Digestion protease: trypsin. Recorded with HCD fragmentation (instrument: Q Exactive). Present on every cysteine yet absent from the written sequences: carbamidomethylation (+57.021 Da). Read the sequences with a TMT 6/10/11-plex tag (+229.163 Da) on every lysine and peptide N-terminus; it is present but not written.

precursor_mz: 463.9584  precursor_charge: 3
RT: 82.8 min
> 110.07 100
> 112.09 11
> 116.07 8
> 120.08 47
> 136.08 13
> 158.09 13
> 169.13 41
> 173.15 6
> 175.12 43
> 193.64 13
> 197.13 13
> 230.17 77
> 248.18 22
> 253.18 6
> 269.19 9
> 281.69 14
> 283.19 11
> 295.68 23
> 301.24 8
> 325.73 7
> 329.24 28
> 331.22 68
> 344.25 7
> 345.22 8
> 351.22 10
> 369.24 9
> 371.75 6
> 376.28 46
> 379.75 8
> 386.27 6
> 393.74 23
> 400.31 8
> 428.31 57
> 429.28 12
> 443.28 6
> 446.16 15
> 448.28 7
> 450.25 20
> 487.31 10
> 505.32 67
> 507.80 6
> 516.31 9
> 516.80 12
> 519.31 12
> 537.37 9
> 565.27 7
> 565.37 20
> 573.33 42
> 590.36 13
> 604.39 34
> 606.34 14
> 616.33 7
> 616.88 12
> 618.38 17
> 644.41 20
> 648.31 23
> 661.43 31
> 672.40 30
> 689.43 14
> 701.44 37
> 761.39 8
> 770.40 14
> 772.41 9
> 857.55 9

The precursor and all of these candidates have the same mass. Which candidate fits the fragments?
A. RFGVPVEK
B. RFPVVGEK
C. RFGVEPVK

Chosen: A (RFGVPVEK).

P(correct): 0.99
Fragment ions: 376.28 y1, 505.32 y2, 604.39 y3, 701.44 y4, 351.22 y4++, 386.27 b1, 193.64 b1++, 590.36 b3, 295.68 b3++, 689.43 b4, 345.22 b4++, 393.74 b5++, 443.28 b6++, 507.80 b7++, 487.31 y2-H2O, 516.31 b2-NH3, 573.33 b3-NH3, 672.40 b4-NH3, 661.43 a4, 112.09 imm. R-NH3, 120.08 imm. F, 230.17 intact tag